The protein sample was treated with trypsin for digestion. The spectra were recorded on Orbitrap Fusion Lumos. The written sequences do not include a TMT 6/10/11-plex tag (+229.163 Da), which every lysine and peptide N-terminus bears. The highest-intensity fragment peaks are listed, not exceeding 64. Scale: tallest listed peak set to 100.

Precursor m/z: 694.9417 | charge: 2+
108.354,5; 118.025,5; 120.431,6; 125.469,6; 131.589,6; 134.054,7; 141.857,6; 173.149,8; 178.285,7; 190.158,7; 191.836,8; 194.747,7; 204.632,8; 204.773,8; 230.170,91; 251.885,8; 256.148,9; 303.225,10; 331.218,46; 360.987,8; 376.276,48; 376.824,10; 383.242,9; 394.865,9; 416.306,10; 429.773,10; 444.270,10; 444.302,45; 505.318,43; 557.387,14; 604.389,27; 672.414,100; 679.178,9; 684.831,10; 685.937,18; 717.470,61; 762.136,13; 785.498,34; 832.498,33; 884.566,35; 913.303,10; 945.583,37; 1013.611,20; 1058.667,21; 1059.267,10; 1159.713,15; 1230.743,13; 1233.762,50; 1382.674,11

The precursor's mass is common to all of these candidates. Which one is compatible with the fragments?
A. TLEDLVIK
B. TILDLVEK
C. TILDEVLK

B, i.e. TILDLVEK. Counting the matched b and y ions gives 6 for A, 14 for B and 10 for C.

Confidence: secure
Identified fragments:
m/z 230.170: tag ion
m/z 303.225: a_1
m/z 331.218: b_1
m/z 376.276: y_1
m/z 416.306: a_2
m/z 444.302: b_2
m/z 505.318: y_2
m/z 557.387: b_3
m/z 604.389: y_3
m/z 672.414: b_4
m/z 685.937: precursor-H2O++
m/z 717.470: y_4
m/z 785.498: b_5
m/z 832.498: y_5
m/z 884.566: b_6
m/z 945.583: y_6
m/z 1013.611: b_7
m/z 1058.667: y_7